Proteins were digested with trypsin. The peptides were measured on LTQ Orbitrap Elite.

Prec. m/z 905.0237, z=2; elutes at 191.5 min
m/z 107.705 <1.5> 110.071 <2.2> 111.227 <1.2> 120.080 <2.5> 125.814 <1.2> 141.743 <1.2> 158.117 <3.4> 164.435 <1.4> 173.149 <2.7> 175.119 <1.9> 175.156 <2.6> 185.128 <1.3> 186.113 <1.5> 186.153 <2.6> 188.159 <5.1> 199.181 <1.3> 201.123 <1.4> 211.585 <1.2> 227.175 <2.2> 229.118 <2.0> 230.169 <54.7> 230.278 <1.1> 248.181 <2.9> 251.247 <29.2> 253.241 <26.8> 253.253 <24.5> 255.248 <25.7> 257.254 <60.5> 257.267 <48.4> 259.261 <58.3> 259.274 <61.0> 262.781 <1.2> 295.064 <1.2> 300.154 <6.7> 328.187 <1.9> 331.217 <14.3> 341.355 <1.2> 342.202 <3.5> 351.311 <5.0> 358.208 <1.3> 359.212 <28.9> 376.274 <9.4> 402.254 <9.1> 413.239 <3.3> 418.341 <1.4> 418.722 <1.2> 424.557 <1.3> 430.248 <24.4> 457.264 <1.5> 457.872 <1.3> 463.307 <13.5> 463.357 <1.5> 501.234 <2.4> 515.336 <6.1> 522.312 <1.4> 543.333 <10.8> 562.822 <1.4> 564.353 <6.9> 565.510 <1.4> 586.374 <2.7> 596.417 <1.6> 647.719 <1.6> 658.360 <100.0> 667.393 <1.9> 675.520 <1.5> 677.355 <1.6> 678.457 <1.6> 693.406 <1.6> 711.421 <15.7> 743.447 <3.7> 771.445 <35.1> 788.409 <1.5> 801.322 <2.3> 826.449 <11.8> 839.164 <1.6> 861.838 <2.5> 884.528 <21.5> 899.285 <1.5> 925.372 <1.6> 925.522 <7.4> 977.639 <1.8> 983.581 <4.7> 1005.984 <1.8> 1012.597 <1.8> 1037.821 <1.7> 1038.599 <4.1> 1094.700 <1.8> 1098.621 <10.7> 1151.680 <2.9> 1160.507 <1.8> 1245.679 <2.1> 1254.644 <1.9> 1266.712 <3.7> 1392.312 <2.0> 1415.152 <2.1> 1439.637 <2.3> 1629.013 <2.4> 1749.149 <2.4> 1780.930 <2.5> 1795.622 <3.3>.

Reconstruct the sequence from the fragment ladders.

The precursor at m/z 905.0237, charge 2+, has a neutral mass of 1808.033 Da.

From the C-terminus, the y series, with water plus one proton (19.018) as its origin:
y1 376.274: +357.256 = K(+229.16)
y2 463.307: +87.033 = S
y3 564.353: +101.046 = T
y4 711.421: +147.068 = F
y5 826.449: +115.028 = D
y6 925.522: +99.073 = V
y7 1038.599: +113.077 = L/I
y8 1151.680: +113.081 = L/I
y9 1266.712: +115.032 = D
MH+ - last y ion: 542.33 = an unassigned stretch

b series, read from the N-terminus, starting from a proton (1.007):
b1 359.212: +358.205 = E with the terminal +229.16
b2 430.248: +71.036 = A
b3 543.333: +113.085 = L/I
b4 658.360: +115.027 = D
b5 771.445: +113.085 = L/I
b6 884.528: +113.083 = L/I
b8 1098.621: +214.093 = maybe D + V; order not shown
b9 1245.679: +147.058 = F
Gap between the last b ion and the whole peptide (MH+, less water): 545.35 = an unassigned stretch

Peptide: (tmt)-EALDIIVDFTSK(tmt) | calculated mass: 1808.034 Da. Caveat: nothing in these steps tells L from I.

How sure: near certain
Assignments: 658.360 = b(4); 230.169 = tag ion; 771.445 = b(5); 359.212 = b(1); 430.248 = b(2); 884.528 = b(6); 711.421 = y(4); 331.217 = a(1); 463.307 = y(2); 826.449 = y(5); 543.333 = b(3); 1098.621 = b(8); 376.274 = y(1); 402.254 = a(2); 925.522 = y(6); 564.353 = y(3); 300.154 = internal ALD; 515.336 = a(3); 1038.599 = y(7); 743.447 = a(5); 1266.712 = y(9); 342.202 = internal LDI; 413.239 = internal ALDI; 1151.680 = y(8); 120.080 = imm(F); 1245.679 = b(9); 328.187 = internal IVD; 693.406 = y(4)-H2O